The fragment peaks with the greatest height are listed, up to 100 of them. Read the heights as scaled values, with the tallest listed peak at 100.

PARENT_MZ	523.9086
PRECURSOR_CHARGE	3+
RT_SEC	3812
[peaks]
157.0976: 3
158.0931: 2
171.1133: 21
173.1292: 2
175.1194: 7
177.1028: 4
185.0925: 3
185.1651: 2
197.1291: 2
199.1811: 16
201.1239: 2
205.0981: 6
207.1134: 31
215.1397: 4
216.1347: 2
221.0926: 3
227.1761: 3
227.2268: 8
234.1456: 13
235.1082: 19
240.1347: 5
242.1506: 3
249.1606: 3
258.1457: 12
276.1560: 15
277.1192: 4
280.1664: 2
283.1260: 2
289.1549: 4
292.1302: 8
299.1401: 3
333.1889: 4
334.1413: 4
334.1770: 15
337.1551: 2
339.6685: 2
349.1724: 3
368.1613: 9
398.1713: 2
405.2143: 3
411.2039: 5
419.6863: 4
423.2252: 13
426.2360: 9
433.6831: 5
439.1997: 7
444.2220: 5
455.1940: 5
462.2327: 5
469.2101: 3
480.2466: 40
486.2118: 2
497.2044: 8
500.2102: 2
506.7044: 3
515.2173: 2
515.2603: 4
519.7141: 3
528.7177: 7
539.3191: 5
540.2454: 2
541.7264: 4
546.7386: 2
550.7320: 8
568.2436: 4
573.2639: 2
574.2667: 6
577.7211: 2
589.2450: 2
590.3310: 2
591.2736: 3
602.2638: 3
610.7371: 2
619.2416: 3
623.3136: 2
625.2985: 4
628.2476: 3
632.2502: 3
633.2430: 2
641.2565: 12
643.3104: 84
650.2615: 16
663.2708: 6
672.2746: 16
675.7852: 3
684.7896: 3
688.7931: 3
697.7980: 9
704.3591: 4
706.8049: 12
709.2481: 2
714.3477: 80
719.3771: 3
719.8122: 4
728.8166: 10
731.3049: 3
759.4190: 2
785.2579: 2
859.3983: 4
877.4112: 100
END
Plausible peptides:
- ILGADTGAELEETGR, carrying a calcium ion in place of two protons (+37.947 Da) at an undetermined site (uncertain)
Observed mass: 1568.704 Da
Peak assignments:
- y1 +R, 175.1194
- y3 +TG, 333.1889
- y4 +E, 462.2327
- y5 +E, 591.2736
- y6 +L, 704.3591
- y9++ +GAE(+37.95), 500.2102
- y10++ +T, 550.7320
- y13++ +GAD, 672.2746
- y14++ +L, 728.8166
- y14+++, 486.2118
- b2 +IL, 227.1761
- y1-NH3, 158.0931
- y4-H2O, 444.2220
- y5-H2O, 573.2639
- y10-H2O++, 541.7264
- y13-H2O++, 663.2708
- y14-H2O++, 719.8122
- a2, 199.1811

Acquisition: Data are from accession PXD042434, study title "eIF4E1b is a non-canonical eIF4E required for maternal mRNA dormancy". Species sampled: Danio rerio. enzyme=trypsin. Fragmentation technique: HCD.